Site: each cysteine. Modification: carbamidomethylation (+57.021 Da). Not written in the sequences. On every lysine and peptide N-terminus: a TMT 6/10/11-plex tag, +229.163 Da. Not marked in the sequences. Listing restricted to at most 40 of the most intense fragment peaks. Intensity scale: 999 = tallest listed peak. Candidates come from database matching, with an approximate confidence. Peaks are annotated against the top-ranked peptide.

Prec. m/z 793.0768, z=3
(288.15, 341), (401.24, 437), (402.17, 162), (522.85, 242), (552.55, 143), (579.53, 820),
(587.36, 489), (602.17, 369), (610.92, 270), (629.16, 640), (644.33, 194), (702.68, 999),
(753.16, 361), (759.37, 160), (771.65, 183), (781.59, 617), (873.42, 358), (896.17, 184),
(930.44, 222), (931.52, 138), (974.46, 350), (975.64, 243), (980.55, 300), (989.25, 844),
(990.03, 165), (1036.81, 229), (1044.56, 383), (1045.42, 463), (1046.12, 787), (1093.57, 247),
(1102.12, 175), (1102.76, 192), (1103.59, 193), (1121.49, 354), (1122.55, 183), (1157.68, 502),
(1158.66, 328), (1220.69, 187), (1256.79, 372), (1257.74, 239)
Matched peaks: y2 +LR = 288.15, y3 +I = 401.24, y6 +GN[Deamidated]A = 644.33, y7 +D = 759.37, y8 +N = 873.42, y9 +T = 974.46, y10 +M[Oxidation] = 1121.49, y11 +V = 1220.69, y11 2+ = 610.92, b6 = 930.44, b8 +GG = 1044.56, b8 2+ = 522.85, b9 +I = 1157.68, b10 +V = 1256.79, b10 2+ = 629.16, b11 2+ +M[Oxidation] = 702.68, b12 2+ +T = 753.16, b17 2+ = 989.25, b18 2+ +I = 1045.42, b19 2+ +L = 1102.12, y5 or b3 = 587.36, b15 2+ or y17 2+ = 896.17, y3 isotope = 402.17, b6 isotope = 931.52, y9 isotope = 975.64, y10 isotope = 1122.55, b9 isotope = 1158.66, b10 isotope = 1257.74
Candidates:
* MLLDPMGGIVM[Oxidation]TNDGN[Deamidated]AILR (confidence 70%)
* MLLDPMGGIVM[Oxidation]TN[Deamidated]DGNAILR (confidence 5%)
Neutral mass: 2376.209 Da

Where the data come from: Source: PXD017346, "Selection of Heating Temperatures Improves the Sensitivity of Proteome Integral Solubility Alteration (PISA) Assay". Sample species: Homo sapiens. Experimental condition: material: cell line lysate. Digest: trypsin. Fragmentation: CID; instrument: Orbitrap Fusion. Expect fragment mass errors of up to 0.5 m/z.